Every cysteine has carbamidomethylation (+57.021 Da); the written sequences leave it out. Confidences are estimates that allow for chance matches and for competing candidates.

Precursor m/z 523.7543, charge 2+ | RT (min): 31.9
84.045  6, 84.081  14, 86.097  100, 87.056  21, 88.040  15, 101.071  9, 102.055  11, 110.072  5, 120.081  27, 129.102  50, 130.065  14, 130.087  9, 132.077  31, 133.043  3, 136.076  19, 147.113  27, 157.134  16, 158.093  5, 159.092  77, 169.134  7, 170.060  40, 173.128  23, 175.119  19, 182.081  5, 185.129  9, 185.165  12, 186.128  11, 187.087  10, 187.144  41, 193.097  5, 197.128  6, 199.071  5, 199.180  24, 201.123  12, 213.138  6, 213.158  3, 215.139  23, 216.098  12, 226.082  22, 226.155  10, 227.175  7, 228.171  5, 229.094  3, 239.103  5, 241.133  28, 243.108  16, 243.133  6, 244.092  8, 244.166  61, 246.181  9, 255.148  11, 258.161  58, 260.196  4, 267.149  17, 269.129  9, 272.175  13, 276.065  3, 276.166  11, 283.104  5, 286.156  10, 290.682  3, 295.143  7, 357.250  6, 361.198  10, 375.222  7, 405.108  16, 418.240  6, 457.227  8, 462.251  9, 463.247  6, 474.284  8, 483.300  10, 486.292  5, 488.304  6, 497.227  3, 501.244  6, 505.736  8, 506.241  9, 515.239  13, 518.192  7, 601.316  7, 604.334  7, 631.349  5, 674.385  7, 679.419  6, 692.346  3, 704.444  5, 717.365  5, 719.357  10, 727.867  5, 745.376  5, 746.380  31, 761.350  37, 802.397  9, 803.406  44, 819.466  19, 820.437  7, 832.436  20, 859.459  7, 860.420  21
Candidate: WVCDELPK
Estimated probability: 99%
Neutral mass: 1045.494 Da
Residues whose order the peaks leave open: none
What each peak is: Imm-E-H2O (84.045); Imm-K-NH3 (84.081); Imm-L/I (86.097); Imm-D (88.040); Imm-E (102.055); y1-H2O (129.102); y1-NH3 (130.087); Imm-C(cam) (133.043); y1 (147.113); Imm-W (159.092); y2-H2O (226.155); y2 (244.166); a2 (258.161); b2 (286.156); y3 (357.250); int(CDE) (405.108); y4 (486.292); parent-NH3++ (515.239); int(CDEL) (518.192); y5 (601.316); y6 (761.350); y7 (860.420)

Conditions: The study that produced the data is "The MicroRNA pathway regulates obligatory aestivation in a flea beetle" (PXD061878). The sample originates from Psylliodes chrysocephalus. Conditions of this sample: material: whole body, adult females (pool of 4). The peptides result from digestion with trypsin. The peptide ions were fragmented by HCD; the mass spectrometer was Q Exactive.